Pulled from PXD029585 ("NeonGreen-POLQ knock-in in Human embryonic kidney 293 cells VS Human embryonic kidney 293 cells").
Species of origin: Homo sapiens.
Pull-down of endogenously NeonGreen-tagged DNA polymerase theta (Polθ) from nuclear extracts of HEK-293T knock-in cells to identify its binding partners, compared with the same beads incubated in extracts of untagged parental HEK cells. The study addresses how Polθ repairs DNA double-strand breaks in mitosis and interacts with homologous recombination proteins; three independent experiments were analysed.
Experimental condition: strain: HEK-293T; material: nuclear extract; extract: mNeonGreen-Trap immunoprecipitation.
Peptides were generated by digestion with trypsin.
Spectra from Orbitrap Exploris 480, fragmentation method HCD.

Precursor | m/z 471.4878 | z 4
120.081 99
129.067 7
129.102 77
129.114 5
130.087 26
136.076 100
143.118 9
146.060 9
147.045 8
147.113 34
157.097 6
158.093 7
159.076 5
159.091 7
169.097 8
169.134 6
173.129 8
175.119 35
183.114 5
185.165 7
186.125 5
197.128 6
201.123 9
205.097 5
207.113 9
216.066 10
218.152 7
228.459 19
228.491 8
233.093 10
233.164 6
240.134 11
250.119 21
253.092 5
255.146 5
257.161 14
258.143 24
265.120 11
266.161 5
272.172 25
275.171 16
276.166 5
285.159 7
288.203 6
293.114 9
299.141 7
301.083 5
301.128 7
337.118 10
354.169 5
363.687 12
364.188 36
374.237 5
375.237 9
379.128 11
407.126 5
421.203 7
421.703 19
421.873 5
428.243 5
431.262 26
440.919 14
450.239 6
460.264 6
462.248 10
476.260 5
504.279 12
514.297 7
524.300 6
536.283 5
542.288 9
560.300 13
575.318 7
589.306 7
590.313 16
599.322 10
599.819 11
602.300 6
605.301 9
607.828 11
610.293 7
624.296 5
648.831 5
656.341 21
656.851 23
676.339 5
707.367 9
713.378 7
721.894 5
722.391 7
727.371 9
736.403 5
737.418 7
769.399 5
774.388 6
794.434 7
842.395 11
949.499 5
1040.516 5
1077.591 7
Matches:
1) NYYEVHKELFEGVQK (prob. 99%)
Calculated monoisotopic mass: 1881.9261 Da; Intensity explained: 45%; From protein: Protein regulator of cytokinesis 1 (PRC1, O43663); Protein positions: 343-357; Species: Homo sapiens; Precursor neutral mass: 1881.922 Da; Order not fixed by the main ion series: E4-V5, E8-L9
Ion assignments: [(136.076, "Y immonium"), (120.081, "F immonium"), (129.102, "y1-H2O"), (147.113, "y1"), (431.262, "y4"), (130.087, "y1-NH3"), (258.143, "y2-NH3"), (250.119, "a2"), (275.171, "y2"), (590.313, "y14+++"), (257.161, "y2-H2O"), (560.300, "y5"), (599.819, "y10-NH3++ iso1"), (607.828, "y10++"), (599.322, "y10-NH3++"), (707.367, "y6"), (542.288, "y5-H2O"), (722.391, "y12++ iso1"), (1077.591, "y9"), (713.378, "y12-NH3++"), (374.237, "y3"), (721.894, "y12++"), (949.499, "y8")]